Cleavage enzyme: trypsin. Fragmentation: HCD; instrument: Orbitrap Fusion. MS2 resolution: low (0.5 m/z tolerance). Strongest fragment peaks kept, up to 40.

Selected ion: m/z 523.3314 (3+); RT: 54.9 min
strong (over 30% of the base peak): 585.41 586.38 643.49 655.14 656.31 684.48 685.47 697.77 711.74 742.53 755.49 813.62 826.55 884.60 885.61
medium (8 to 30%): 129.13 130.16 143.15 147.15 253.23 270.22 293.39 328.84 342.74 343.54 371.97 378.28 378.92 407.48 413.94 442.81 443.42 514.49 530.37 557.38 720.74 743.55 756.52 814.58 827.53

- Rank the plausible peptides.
  1. IRPFAVAAVLRNIK (0.99)

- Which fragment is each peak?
  y1 (147.15), y4 (530.37), y5 (643.49), y6 (742.53), y6^2 (371.97), y7 (813.62), y7^2 (407.48), y8 (884.60), y8^2 (442.81), y9^3 (328.84), b2 (270.22), b4 (514.49), b5 (585.41), b5^2 (293.39), b6 (684.48), b6^2 (342.74), b7 (755.49), b7^2 (378.28), b8 (826.55), b8^2 (413.94), b12^2 (655.14), b13^2 (711.74), y1-H2O (129.13), b2-NH3 (253.23), a5 (557.38), b5 isotope (586.38), b6 isotope (685.47), y6 isotope (743.55), b7 isotope (756.52), y7 isotope (814.58), b8 isotope (827.53), y8 isotope (885.61)

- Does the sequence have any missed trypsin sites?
  It contains 1, located after R11.

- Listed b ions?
  b2, b4, b5, b6, b7, b8, b12 and b13.

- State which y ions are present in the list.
  y1, y4, y5, y6, y7, y8 and y9.